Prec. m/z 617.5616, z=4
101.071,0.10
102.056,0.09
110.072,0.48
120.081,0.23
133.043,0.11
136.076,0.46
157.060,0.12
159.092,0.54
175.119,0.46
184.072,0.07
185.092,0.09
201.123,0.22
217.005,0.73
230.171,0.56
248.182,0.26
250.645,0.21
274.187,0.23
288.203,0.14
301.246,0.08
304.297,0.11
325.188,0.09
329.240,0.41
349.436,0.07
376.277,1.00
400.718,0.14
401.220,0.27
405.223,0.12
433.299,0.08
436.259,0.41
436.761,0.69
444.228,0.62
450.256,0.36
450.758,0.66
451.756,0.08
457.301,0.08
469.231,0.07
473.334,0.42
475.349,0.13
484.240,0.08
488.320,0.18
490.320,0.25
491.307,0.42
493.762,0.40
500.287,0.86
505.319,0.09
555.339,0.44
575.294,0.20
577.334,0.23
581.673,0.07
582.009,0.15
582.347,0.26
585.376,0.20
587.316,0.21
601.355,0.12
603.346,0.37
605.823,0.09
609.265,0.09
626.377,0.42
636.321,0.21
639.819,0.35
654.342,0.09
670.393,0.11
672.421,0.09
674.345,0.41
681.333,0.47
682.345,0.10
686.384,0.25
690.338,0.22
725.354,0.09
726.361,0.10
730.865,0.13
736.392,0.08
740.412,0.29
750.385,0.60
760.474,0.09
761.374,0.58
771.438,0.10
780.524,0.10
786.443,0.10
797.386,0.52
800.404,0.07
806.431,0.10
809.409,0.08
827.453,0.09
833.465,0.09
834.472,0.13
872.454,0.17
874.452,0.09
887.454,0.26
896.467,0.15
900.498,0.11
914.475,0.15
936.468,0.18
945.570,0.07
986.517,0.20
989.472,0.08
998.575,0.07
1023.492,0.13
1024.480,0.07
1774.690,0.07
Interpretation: (tmt)-EVYEHVYETVDISSSPEVR - very likely
Modified residues: a TMT 6/10/11-plex tag on the N-terminus; Error: +2.2 ppm; Share of listed intensity explained: 36%; Cleavages seen: 13 of 18; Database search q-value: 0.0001; Source protein: Protein lin-7 homolog C (Lin7c, Q792I0); Position in protein: 52-70; Species: Rattus norvegicus; Observed mass: 2466.217 Da; Stretches of unproven order: E1-E4, V10-D11, P16-E17
Assignments:
- immonium E, 102.056
- immonium H, 110.072
- immonium Y, 136.076
- y1, 175.119
- whole tag, 230.171
- y4^2, 250.645
- y2, 274.187
- b5^2, 444.228
- b6^2, 493.762
- y4, 500.287
- b7^2, 575.294
- y5, 587.316
- b8^2, 639.819
- y6, 674.345
- b9-H2O^2, 681.333
- b9^2, 690.338
- b10-H2O^2, 730.865
- b4, 750.385
- y7, 761.374
- b11^2, 797.386
- b5, 887.454
- b6, 986.517
Apparently also in the isolation window: (tmt)-VPEANSSWM(ox)DTVIR/3 at m/z 617.32, with y2 288.203, y4 488.320, b3 555.339, y5 603.346, b4 626.377, b5 740.412, b6 827.453, b7 914.475, y7 936.468, y8 1023.492

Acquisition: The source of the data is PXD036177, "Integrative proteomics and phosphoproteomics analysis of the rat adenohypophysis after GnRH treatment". Sample: Rattus norvegicus. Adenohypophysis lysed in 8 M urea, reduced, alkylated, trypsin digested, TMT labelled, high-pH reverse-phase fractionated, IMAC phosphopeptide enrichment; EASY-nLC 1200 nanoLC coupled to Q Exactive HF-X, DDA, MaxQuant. The protease used was trypsin. These are HCD spectra.